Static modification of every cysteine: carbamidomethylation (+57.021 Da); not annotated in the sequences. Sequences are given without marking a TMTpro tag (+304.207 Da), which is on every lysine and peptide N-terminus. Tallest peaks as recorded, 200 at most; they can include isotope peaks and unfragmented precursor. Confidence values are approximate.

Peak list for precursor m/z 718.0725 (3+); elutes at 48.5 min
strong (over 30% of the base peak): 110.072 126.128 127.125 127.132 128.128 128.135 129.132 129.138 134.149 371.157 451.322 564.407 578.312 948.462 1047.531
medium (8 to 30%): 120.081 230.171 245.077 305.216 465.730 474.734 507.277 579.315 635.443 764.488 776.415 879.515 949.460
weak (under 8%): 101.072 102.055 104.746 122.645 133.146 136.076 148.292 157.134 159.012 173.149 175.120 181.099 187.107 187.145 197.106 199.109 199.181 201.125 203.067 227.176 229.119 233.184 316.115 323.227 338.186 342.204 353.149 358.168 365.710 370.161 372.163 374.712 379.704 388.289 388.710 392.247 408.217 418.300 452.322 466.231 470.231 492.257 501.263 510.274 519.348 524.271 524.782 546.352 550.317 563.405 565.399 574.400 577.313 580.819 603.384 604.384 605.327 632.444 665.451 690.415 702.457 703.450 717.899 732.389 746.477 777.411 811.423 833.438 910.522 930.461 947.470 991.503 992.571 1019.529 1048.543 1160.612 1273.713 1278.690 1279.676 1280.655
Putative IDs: {"SDAPTGDVLLDEALK": 0.99}
Modified residues: only the fixed ones
Calculated monoisotopic mass: 2151.1920 Da
Precursor error: +1.7 ppm
Intensity explained: 78%
Cleavages seen: 13 of 14
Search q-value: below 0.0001
Taxon: Mus musculus
Precursor neutral mass: 2151.196 Da
Residues the ladder does not order: P4-T5
Peaks accounted for: 102.055 = Imm-E; 126.128 = reporter ion; 127.125 = reporter ion; 127.132 = reporter ion; 128.128 = reporter ion; 128.135 = reporter ion; 129.132 = reporter ion; 129.138 = reporter ion; 133.146 = reporter ion; 134.149 = reporter ion; 181.099 = int PT-H2O; 199.109 = int PT; 199.181 = int LL-CO; 201.125 = int LD-CO; 227.176 = int LL; 229.119 = int LD; 245.077 = int DE; 305.216 = intact tag; 316.115 = int DEA; 342.204 = int LLD; 371.157 = int PTGD; 372.163 = int PTGD 13C; 392.247 = b1; 451.322 = y1; 452.322 = y1 13C; 507.277 = b2; 550.317 = a3; 564.407 = y2; 578.312 = b3; 579.315 = b3 13C; 635.443 = y3; 746.477 = y4-H2O; 764.488 = y4; 776.415 = b5; 777.411 = b5 13C; 833.438 = b6; 879.515 = y5; 930.461 = b7-H2O; 948.462 = b7; 949.460 = b7 13C; 1047.531 = b8; 1048.543 = b8 13C; 1160.612 = b9; 1273.713 = b10

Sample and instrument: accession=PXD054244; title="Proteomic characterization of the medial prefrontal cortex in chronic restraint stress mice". The analysed material came from Mus musculus. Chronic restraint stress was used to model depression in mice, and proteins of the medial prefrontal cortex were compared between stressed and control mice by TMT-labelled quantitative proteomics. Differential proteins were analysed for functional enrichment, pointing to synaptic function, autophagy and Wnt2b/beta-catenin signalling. Sample conditions: material: medial prefrontal cortex. Digest: trypsin. The mass spectrometer used for acquisition was Orbitrap Fusion Lumos.